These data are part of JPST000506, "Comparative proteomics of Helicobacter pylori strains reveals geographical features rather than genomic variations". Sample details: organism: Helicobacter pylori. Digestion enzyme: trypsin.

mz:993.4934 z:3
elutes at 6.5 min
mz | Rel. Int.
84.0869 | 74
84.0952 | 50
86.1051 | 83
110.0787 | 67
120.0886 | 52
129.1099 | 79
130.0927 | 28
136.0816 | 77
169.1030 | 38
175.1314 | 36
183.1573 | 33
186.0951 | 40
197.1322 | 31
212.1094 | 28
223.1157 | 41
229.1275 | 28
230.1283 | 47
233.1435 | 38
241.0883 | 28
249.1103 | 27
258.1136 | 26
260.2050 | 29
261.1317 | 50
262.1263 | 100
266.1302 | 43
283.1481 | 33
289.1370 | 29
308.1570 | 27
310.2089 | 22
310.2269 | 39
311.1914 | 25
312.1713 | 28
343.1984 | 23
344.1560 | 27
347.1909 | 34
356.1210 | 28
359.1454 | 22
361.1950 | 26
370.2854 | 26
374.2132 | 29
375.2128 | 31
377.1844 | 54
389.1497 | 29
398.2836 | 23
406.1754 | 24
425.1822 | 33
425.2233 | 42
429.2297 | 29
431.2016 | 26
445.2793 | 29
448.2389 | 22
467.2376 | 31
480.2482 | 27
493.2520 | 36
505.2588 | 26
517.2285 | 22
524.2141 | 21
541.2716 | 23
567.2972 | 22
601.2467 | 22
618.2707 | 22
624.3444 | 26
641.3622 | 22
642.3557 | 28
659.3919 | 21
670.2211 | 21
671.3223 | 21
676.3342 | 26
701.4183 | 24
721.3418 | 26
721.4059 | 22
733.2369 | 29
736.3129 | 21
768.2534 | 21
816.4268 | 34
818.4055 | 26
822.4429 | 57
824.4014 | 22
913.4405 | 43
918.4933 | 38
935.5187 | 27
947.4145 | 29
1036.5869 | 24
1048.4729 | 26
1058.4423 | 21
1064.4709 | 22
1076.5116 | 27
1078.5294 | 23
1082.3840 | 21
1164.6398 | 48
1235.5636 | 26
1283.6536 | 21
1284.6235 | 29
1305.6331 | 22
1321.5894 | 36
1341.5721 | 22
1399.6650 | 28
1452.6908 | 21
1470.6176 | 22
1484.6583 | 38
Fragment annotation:
- b4, 398.2836
- y4, 445.2793
- b6-NH3, 642.3557
- b6, 659.3919
- b7, 822.4429
- b8-NH3, 918.4933
- b8, 935.5187
- y8, 947.4145
- b9, 1036.5869
- b10, 1164.6398
- y11, 1341.5721
Proposed sequence: KVGIFNYITQFVNIHQEEEDENALK (good)
Modifications: none | Formula: C134H204N34O43 | Precursor error: -8.0 ppm | Matched intensity: 11% | Backbone bonds with an ion: 9 of 24 | Stretches of unproven order: K1-I4, F5-N6, F11-I14, H15-E17, E18-E21, N22-K25